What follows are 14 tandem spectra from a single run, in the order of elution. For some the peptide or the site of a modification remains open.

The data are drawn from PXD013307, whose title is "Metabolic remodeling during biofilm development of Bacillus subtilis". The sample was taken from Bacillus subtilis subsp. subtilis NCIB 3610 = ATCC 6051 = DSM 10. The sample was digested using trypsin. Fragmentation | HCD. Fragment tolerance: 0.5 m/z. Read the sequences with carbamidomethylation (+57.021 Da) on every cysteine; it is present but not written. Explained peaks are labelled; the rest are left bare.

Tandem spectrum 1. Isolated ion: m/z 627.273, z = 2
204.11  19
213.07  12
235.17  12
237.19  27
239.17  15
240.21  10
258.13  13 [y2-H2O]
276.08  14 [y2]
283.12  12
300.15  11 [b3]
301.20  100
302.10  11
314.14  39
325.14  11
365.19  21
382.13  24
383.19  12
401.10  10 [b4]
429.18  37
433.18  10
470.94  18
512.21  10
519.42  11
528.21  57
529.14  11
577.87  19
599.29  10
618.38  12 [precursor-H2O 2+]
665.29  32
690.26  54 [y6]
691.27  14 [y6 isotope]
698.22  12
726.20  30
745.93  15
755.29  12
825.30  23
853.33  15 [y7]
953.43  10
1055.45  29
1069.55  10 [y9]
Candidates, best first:
- SPDTYPGMEEK (good)
Source protein: Glycerophosphodiester phosphodiesterase (glpQ, P37965)
Organism: Bacillus subtilis

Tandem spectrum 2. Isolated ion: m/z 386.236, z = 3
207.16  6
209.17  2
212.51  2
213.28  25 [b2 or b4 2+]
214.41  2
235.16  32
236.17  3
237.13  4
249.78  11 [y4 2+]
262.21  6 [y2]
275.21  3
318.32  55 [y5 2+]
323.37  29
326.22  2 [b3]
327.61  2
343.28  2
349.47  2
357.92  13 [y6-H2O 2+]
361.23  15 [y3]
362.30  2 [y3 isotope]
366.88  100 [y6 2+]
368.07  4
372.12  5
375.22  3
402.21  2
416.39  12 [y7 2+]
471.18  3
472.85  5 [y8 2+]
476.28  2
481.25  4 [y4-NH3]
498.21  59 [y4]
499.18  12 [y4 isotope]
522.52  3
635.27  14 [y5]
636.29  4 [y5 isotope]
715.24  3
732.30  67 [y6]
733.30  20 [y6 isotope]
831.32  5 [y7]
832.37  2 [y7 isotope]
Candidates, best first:
- LVIVPHHVSR (firm)
Source protein: Dimodular nonribosomal peptide synthase (dhbF, P45745)
Organism: Bacillus subtilis

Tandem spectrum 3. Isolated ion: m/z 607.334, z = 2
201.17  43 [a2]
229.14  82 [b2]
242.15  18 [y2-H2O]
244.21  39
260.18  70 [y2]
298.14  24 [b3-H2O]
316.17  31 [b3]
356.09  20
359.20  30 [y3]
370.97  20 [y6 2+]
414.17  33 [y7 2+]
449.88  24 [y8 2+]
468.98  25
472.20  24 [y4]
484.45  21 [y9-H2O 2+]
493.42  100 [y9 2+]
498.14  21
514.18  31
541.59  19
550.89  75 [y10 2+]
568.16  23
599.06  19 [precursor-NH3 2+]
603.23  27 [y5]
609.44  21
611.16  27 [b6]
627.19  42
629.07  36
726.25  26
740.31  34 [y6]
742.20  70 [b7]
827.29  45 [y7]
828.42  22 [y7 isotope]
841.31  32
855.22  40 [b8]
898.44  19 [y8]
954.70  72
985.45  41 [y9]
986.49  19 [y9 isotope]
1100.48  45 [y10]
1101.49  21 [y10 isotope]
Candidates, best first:
- IDSASHMIVLK (firm)
Source protein: Arginine repressor (argR, P17893)
Organism: Bacillus subtilis

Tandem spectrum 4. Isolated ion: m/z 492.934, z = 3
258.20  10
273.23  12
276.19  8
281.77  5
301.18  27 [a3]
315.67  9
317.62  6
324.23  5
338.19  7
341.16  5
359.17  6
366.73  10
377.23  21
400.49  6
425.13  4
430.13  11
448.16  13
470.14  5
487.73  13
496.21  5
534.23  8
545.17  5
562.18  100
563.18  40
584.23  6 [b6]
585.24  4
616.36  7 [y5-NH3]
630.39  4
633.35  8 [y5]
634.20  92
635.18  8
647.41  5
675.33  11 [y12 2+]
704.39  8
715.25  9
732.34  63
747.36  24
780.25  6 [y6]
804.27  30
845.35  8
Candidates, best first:
- KAEIAAIFHDYAK (good)
Source protein: Bis(5'-nucleosyl)-tetraphosphatase, symmetrical (yqeK, P54456)
Organism: Bacillus subtilis

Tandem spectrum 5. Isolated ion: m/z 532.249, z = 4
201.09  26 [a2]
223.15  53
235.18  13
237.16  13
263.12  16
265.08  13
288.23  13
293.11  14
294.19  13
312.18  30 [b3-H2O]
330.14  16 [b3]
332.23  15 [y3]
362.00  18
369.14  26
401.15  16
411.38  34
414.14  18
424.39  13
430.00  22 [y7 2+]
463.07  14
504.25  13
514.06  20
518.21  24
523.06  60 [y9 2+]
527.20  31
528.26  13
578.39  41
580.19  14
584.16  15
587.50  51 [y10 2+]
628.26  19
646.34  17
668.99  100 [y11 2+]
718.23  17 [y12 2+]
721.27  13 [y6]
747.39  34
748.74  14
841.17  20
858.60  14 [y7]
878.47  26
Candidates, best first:
- EVTVFDVYEGEHMEEGKK (good)
Source protein: Phenylalanine--tRNA ligase beta subunit (pheT, P17922)
Organism: Bacillus subtilis

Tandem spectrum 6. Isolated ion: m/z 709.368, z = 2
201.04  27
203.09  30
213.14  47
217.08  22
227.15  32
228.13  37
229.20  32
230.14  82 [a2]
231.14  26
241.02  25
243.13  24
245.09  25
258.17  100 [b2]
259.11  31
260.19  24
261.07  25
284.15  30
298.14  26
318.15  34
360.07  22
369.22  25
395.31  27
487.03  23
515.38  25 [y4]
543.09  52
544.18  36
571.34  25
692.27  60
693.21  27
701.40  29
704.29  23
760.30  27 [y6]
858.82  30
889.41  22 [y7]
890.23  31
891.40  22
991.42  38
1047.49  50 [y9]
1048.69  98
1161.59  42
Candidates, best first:
- WAIGTEMNLVQR (good)
Source protein: Quinolinate synthase (nadA, Q9KWZ1)
Organism: Bacillus subtilis

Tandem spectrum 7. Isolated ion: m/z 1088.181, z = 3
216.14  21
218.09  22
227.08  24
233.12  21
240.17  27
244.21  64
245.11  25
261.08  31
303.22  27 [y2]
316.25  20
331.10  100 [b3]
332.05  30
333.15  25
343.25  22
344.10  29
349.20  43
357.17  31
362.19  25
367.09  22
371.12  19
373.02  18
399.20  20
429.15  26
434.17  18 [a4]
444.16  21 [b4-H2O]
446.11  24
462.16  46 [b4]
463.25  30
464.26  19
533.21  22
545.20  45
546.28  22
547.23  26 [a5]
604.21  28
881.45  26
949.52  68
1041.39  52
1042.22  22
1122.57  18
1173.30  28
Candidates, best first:
- IGCMIAATTTYPMTSKPEDVFAAMENERK (tentative)

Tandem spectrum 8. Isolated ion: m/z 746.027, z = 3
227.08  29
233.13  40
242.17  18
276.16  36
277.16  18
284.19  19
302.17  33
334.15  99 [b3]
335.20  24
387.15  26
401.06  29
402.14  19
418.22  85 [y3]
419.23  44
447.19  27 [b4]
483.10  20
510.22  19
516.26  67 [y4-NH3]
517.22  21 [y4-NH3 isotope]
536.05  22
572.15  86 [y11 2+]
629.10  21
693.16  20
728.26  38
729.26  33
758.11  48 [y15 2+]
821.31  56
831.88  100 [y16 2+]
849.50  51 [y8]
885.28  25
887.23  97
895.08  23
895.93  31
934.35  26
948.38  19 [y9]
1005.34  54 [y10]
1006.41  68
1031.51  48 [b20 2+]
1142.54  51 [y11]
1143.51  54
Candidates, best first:
- ADFIQFGAMIHGVGGTTDGWR (firm)
Source protein: N-acetyl-S-alkylcysteine sulfoxide monooxygenase (cmoJ, O34974)
Organism: Bacillus subtilis

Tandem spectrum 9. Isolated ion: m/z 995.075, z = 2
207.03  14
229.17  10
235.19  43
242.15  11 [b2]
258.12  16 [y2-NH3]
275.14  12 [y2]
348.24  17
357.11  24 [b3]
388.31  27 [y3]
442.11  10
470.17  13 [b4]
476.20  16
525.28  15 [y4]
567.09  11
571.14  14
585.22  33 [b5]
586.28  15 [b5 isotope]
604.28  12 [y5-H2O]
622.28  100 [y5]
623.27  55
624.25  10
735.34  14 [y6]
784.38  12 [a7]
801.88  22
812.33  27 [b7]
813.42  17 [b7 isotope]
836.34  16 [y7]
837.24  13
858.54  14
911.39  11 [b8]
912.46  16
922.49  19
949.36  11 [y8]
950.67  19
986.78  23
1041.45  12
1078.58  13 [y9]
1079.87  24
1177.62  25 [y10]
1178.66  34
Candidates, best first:
- KLDLDQVVELTLPHLQK (firm)
Source protein: Glutamate--tRNA ligase (gltX, P22250)
Organism: Bacillus subtilis

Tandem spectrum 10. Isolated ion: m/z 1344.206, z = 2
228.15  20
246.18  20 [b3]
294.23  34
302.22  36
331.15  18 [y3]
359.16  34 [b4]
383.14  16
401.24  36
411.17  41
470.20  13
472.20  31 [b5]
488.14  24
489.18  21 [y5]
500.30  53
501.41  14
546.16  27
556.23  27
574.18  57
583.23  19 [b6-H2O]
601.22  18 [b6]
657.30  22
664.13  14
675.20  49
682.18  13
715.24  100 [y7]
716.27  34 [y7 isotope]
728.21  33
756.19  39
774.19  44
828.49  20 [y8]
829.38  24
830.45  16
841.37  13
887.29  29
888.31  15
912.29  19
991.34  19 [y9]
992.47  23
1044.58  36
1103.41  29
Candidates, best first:
- SSAILEPGM[+15.9949]VVTVEPGIYIPETGGVR (good)
Source protein: Uncharacterized peptidase YqhT (yqhT, P54518)
Organism: Bacillus subtilis

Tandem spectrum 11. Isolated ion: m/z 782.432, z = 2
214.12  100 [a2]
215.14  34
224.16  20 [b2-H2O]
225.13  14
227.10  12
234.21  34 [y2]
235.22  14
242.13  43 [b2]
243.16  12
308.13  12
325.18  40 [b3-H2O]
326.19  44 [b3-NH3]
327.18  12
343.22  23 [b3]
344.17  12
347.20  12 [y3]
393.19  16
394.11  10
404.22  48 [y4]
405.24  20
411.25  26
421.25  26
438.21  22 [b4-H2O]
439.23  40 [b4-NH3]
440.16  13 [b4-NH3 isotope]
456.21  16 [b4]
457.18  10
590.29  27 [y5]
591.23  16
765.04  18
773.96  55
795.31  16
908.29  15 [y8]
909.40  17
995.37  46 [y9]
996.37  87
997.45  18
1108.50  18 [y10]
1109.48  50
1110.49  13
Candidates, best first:
- QITLISNGFWGLSK (firm)
Source protein: Putative peptide biosynthesis protein YydG (yydG, Q45595)
Organism: Bacillus subtilis

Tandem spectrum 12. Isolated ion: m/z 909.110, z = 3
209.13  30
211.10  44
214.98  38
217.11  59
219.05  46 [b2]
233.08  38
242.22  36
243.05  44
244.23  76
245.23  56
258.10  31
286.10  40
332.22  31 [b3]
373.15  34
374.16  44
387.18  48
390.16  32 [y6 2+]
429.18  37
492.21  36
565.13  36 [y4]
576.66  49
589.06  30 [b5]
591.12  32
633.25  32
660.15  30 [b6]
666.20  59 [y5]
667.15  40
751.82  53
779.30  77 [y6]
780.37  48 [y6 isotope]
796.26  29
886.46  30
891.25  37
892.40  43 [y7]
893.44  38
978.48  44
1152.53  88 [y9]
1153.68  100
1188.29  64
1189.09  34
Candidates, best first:
- SMLQEAGYTVGTFTSPYIITFNER (good)
Source protein: Dihydrofolate synthase/folylpolyglutamate synthase (folC, Q05865)
Organism: Bacillus subtilis

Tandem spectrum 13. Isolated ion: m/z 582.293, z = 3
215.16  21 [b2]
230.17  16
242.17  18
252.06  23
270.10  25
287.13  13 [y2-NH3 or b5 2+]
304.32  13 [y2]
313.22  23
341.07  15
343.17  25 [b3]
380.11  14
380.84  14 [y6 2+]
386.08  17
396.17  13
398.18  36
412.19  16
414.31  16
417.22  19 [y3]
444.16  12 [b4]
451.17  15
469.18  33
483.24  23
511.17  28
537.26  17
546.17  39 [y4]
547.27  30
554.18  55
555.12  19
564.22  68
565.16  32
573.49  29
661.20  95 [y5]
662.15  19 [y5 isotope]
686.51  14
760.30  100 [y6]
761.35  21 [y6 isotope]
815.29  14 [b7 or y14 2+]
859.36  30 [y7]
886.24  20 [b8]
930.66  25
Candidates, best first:
- DVQTEIEAVVDEIER (firm)
Source protein: ESX secretion system protein YukB (yukB, C0SPA7)
Organism: Bacillus subtilis

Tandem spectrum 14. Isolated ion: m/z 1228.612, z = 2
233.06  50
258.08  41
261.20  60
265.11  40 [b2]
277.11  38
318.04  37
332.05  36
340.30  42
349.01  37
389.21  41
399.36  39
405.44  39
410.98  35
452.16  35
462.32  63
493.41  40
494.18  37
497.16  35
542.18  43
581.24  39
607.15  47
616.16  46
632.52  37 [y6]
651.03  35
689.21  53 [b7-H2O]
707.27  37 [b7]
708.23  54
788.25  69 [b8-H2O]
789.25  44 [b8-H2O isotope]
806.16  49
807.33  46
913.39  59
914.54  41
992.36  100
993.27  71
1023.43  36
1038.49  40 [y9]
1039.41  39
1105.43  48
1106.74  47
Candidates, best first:
- TYEQGAGVPALFAIYQDVTGEAR (tentative)